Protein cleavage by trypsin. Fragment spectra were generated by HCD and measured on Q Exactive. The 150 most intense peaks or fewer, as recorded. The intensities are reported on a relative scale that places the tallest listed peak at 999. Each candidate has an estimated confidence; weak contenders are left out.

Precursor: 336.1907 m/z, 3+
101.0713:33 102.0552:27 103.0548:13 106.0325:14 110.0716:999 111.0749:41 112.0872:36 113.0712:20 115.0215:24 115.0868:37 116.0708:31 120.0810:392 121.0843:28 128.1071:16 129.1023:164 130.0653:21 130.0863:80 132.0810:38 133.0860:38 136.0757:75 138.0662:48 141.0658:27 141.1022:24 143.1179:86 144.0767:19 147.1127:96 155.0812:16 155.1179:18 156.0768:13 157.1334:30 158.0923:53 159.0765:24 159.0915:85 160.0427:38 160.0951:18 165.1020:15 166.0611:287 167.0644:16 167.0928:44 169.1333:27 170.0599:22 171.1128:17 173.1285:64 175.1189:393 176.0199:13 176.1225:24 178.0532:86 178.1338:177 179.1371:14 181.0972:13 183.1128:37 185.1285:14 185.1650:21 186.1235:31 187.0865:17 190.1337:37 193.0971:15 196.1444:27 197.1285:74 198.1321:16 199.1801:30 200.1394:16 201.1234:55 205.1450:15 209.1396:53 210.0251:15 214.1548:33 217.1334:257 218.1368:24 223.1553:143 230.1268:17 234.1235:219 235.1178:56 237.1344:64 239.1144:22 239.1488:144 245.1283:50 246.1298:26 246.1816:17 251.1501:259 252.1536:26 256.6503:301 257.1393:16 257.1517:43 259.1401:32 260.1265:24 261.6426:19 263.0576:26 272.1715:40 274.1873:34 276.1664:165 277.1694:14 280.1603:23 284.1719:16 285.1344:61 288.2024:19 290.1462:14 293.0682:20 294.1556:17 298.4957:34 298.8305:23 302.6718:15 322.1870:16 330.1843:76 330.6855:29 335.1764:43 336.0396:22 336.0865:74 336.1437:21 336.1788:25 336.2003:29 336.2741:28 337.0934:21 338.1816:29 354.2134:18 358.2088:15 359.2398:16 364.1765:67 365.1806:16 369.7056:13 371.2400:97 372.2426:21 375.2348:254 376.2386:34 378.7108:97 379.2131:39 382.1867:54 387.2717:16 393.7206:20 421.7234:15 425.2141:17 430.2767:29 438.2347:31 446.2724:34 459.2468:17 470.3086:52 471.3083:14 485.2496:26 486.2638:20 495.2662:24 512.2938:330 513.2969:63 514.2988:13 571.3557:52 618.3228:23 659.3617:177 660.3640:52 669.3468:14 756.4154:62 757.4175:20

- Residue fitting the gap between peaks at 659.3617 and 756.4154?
  They sit 97.0537 apart, and that matches proline (P) (residue mass 97.0528).

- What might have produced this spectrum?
  LHPFHVTR, 99%

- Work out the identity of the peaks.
  110.0716: immonium H, 175.1189: y1, 120.0810: immonium F, 512.2938: y4, 256.6503: y4++, 251.1501: b2, 217.1334: int. PF-CO, 375.2348: y3, 659.3617: y5, 276.1664: y2, 223.1553: a2, 378.7108: y6++, 330.1843: y5++, 237.1344: int. HV, 173.1285: int. VT-CO, 513.2969: y4 M+1, 756.4154: y6, 285.1344: int. FH, 235.1178: int. HP, 201.1234: int. VT, 382.1867: int. HPF, 158.0923: y1-NH3, 209.1396: int. HV-CO, 660.3640: y5 M+1, 245.1283: int. PF, 257.1517: y4++ M+1, 111.0749: immonium H M+1, 379.2131: y6++ M+1, 183.1128: int. VT-H2O, 112.0872: immonium R-NH3, 376.2386: y3 M+1, 298.4957: y7+++, 259.1401: y2-NH3, 438.2347: y7-H2O++, 338.1816: int. HVT, 330.6855: y5++ M+1, 121.0843: immonium F M+1, 252.1536: b2 M+1, 485.2496: int. FHVT, 495.2662: b4, 218.1368: int. PF-CO M+1, 176.1225: y1 M+1, 298.8305: y7+++ M+1, 757.4175: y6 M+1, 257.1393: int. FH-CO, 358.2088: y3-NH3, 277.1694: y2 M+1, 369.7056: y6-H2O++, 514.2988: y4 M+2